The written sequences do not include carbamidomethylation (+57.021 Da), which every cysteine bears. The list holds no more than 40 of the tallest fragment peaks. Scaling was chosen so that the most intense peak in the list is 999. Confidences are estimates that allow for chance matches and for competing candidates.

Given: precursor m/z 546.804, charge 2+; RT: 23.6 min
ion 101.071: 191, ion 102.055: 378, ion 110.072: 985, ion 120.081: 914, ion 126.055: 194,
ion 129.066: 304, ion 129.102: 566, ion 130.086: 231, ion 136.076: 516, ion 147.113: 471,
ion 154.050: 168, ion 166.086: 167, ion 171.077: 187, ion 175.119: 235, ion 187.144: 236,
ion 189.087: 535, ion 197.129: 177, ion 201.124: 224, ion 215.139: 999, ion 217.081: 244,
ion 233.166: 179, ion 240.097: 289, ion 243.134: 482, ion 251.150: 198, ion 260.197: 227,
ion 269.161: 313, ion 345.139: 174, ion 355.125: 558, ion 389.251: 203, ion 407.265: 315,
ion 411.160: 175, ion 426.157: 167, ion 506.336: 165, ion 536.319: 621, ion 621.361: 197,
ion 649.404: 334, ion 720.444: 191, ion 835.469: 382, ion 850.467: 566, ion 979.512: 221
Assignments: y1 +K = 147.113, y2 +L = 260.197, y3 +F = 407.265, y4 +V = 506.336, y5 +D = 621.361, y7 +TQ = 850.467, y8 +E = 979.512, b2 +IE = 243.134, y1-18 = 129.102, y1-17 = 130.086, a2 = 215.139, TQD internal = 345.139, imm Q = 101.071, imm E = 102.055, imm F = 120.081
Top candidate: IETQDVFLK
Match confidence: 90%
Modified residues: none
Elemental formula: C50H81N11O16
Matched intensity: 44%
Bonds covered: 7 of 8
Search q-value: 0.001
Taxon: Saccharomyces cerevisiae
Neutral mass: 1091.593 Da
Cleavage: one end was not made by the enzyme

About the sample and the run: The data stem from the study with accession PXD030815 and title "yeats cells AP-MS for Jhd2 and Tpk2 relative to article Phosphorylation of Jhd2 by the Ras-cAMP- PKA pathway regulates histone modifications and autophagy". Sample organism: Saccharomyces cerevisiae. The sample: material: affinity-purified protein complexes from cell lysate; medium: YPD rich medium; time: grown to OD600 1.0; extract: anti-FLAG or IgG bead affinity purification, on-bead trypsin digest. The protease here was trypsin. These are HCD spectra acquired on Q Exactive HF.